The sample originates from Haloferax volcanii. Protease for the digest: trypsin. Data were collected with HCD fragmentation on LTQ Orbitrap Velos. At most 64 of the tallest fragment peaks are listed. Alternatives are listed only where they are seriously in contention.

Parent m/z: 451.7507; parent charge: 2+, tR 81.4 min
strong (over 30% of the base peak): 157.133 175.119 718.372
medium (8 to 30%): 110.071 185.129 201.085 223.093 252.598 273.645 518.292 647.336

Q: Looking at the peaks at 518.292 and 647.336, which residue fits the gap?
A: They sit 129.044 apart, and that matches glutamate (E) (residue mass 129.043).

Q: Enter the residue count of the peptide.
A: 8 residues in total.

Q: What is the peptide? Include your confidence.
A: ALAELTER
Estimated probability: 98%

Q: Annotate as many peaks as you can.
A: {"175.12": "y1", "518.29": "y4", "647.34": "y5", "718.37": "y6", "185.13": "b2", "157.13": "a2", "201.09": "int(AE)"}